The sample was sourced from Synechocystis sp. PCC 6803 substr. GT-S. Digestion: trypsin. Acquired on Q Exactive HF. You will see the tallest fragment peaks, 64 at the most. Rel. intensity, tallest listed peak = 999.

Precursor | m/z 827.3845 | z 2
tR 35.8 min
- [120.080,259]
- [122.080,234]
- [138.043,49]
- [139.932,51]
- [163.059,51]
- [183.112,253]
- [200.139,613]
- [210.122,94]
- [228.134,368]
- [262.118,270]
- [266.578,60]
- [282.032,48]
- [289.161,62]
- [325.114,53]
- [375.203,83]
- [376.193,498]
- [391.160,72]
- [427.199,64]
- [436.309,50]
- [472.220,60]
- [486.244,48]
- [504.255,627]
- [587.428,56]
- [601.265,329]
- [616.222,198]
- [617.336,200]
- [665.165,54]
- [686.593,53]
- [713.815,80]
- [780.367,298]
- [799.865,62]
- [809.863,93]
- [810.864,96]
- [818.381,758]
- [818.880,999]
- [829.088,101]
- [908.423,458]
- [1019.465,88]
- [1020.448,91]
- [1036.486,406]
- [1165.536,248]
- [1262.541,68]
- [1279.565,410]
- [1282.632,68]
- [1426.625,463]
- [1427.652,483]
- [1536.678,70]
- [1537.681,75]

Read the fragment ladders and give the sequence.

Charge 2+ and m/z 827.3845 put the neutral mass of the precursor at 1652.754 Da.

y ions read from the C-terminal end; the starting point is water plus a proton (19.018):
y2 289.161: +270.143 = perhaps N + R (order unknown)
y3 376.193: +87.032 = S
y4 504.255: +128.062 = Q
y5 617.336: +113.081 = L/I
y6 780.367: +163.031 = M(+31.99)
y7 908.423: +128.056 = Q
y8 1036.486: +128.063 = Q
y9 1165.536: +129.050 = E
y10 1279.565: +114.029 = N
y11 1426.625: +147.060 = F
Gap between the last y ion and the whole peptide (MH+): 227.14 = perhaps A + R, or L/I + N, or Q + V (order unknown)

Series: b; read from: N-terminus; start: a proton (1.007):
b2 228.134: +227.127 = perhaps A + R, or L/I + N, or Q + V (order unknown)
b3 375.203: +147.069 = F

The steps fix {227.127}FNEQQM[+31.9898]LQS{270.143}, where a mass stands for residues that they leave open. Each L may be isoleucine.

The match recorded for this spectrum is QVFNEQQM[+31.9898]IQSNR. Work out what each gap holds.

227.127 Da is QV, whose residues add up to 227.127.
270.143 Da is NR, whose residues add up to 270.144.
Whole peptide: calculated 1652.758 Da, measured 1652.754.

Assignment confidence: good
Peak identities:
F immonium 120.080
a2 200.139
b2-H2O 210.122
b2 228.134
int(FN) 262.118
y2 289.161
b3 375.203
y3 376.193
int(FNE) 391.160
b4-NH3 472.220
y4-H2O 486.244
y4 504.255
b5-NH3 601.265
y5 617.336
y11^2 713.815
y6 780.367
precursor-H2O^2 818.381
precursor-NH3^2 818.880
y7 908.423
y8-NH3 1019.465
y8 1036.486
y9 1165.536
y10-NH3 1262.541
y10 1279.565
y11 1426.625